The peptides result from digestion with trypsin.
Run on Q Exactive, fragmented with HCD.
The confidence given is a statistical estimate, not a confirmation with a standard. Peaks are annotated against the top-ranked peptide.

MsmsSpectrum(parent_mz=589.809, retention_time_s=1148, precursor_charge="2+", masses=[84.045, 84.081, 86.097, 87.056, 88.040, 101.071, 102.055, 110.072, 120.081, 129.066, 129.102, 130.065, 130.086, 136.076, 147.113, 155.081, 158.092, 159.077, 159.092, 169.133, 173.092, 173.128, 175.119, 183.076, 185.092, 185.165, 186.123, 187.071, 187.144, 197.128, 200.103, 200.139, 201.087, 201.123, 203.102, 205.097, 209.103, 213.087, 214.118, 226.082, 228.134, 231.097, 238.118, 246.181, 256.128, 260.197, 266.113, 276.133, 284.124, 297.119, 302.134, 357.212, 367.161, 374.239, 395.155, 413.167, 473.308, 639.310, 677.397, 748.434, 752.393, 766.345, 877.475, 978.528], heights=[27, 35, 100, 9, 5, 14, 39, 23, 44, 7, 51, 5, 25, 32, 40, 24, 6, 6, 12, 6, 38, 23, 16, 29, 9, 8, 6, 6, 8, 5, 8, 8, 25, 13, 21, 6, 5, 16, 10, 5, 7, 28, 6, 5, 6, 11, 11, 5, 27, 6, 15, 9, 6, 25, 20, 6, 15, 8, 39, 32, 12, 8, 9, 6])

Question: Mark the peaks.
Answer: 84.045 -> immonium E-H2O; 84.081 -> immonium K-NH3; 86.097 -> immonium L/I; 87.056 -> immonium N; 101.071 -> int. AG-CO; 102.055 -> a1; 120.081 -> immonium F; 129.066 -> int. AG; 129.102 -> y1-H2O; 130.086 -> y1-NH3; 147.113 -> y1; 173.092 -> a2; 183.076 -> b2-H2O; 186.123 -> int. VN-CO; 200.139 -> int. NL-CO; 201.087 -> b2; 203.102 -> int. TE-CO; 205.097 -> int. GF; 213.087 -> int. TE-H2O; 214.118 -> int. VN; 228.134 -> int. NL; 231.097 -> int. TE; 260.197 -> y2; 276.133 -> int. AGF; 284.124 -> b3-H2O; 302.134 -> b3; 357.212 -> y3-NH3; 374.239 -> y3; 413.167 -> b4-H2O; 473.308 -> y4; 677.397 -> y6; 748.434 -> y7; 877.475 -> y8; 978.528 -> y9

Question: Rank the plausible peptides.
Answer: EATEAGFVNLK (0.99)

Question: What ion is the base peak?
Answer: The signal at m/z 86.097 corresponds to immonium L/I, namely the immonium ion of leucine or isoleucine.

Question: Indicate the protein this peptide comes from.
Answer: Phosphoserine aminotransferase (serC, A0AAI9K437, Coprococcus eutactus), residues 314 to 324 (shared; other genes: 1).

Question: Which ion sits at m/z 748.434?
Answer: The peak at m/z 748.434 is y7: the last 7 residues (AGFVNLK), charge 1+.

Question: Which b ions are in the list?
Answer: b2 and b3.